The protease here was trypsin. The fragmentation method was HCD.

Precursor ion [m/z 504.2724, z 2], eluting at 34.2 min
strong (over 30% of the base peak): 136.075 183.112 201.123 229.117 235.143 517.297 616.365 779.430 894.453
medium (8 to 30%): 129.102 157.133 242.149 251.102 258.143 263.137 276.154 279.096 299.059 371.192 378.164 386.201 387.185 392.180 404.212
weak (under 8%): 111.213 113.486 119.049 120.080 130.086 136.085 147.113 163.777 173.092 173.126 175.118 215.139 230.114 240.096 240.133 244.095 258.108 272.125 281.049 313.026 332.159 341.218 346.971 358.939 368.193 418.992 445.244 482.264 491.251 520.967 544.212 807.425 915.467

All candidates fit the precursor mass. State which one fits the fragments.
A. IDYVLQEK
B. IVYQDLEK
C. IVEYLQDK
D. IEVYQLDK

Option A: IDYVLQEK. Totals of matched b and y ions: 10 for A, 3 for B, 2 for C and 2 for D.

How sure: almost certain
Annotation: {"129.10": "y1-H2O+", "130.09": "y1-NH3+", "136.08": "imm Y", "147.11": "y1+", "201.12": "a2+", "229.12": "b2+", "230.11": "internal QE-CO", "235.14": "internal YV-CO", "240.10": "internal QE-H2O", "242.15": "internal LQ", "251.10": "internal DY-CO", "258.11": "internal QE", "258.14": "y2-H2O+", "263.14": "internal YV", "276.15": "y2+", "279.10": "internal DY", "341.22": "internal VLQ", "371.19": "internal LQE", "378.16": "internal DYV", "386.20": "y3-H2O+", "387.19": "y3-NH3+", "392.18": "b3+", "404.21": "y3+", "491.25": "b4+", "517.30": "y4+", "616.37": "y5+", "779.43": "y6+", "894.45": "y7+"}